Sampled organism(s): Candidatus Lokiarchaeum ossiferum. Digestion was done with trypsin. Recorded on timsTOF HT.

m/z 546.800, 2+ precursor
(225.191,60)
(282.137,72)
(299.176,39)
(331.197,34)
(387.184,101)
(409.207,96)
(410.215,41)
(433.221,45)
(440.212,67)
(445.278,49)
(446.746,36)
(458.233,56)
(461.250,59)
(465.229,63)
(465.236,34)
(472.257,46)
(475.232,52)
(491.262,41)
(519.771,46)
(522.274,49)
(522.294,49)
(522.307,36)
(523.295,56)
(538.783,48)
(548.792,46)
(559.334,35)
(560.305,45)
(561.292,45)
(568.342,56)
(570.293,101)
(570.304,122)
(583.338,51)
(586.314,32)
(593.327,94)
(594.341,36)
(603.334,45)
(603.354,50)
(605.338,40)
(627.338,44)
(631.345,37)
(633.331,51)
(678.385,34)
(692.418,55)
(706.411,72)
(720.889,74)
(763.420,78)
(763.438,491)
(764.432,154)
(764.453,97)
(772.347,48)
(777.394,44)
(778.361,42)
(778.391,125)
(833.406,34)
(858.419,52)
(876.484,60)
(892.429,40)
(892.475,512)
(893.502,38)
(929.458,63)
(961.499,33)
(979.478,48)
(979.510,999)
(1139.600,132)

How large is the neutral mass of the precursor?
1091.585 Da; that is (m/z − 1.00728) times 2.

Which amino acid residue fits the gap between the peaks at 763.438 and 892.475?
Between the peaks lies a gap of 129.037, matching glutamate (E), for which the residue mass is 129.043.

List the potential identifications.
ISEGLALFDK (high, 99%)

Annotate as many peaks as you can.
387.18 b4
409.21 y3
445.28 internal-LALF
446.75 y8^2
522.29 y4
593.33 y5
706.41 y6
763.44 y7
892.48 y8
961.50 y9-18
979.51 y9